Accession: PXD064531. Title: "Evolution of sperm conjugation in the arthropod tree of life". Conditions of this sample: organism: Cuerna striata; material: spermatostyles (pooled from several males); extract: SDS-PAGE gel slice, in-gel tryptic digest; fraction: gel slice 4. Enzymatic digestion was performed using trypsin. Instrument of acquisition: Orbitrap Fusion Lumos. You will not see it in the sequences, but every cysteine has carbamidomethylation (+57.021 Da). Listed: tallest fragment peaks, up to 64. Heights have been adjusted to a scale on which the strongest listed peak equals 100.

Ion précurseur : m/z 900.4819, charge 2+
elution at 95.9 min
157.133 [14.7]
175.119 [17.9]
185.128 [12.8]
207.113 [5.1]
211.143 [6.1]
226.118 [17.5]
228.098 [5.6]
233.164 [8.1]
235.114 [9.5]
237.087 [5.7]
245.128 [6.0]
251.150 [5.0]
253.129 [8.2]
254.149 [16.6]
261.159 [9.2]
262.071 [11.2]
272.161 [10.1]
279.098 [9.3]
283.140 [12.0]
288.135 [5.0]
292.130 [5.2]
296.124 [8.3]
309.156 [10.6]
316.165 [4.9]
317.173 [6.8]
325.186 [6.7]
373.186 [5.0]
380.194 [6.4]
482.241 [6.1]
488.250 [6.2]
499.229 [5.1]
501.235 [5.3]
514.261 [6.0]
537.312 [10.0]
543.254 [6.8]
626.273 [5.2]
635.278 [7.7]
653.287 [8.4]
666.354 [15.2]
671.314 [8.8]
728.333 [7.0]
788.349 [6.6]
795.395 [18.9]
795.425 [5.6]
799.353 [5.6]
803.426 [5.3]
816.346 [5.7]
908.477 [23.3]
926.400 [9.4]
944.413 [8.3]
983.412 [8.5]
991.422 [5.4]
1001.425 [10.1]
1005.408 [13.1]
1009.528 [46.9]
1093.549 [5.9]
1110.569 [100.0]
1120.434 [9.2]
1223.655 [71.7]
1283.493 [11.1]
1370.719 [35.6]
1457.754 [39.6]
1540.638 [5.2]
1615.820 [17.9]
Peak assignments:
175.119  y1 +R
537.312  y4 +AYK
666.354  y5 +E
795.395  y6 +E
908.477  y7 +L
1009.528  y8 +T
1110.569  y9 +T
1223.655  y10 +L
1370.719  y11 +F
1457.754  y12 +S
1615.820  y14 +SA
185.128  b2 +AL
272.161  b3 +S
1093.549  y9-NH3
254.149  b3-H2O
325.186  b4-H2O
157.133  a2
233.164  int. FL-CO
261.159  int. FL
Top candidate: ALSASFLTTLEEAYKR [99%]
Modified residues: none
Calculated mass: 1798.9465 Da
Bonds covered: 12 of 15
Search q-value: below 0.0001
From protein: NADH dehydrogenase [ubiquinone] 1 alpha subcomplex subunit 10, mitochondrial (g.27395, A0A1B6FVR3)
Location: 260-275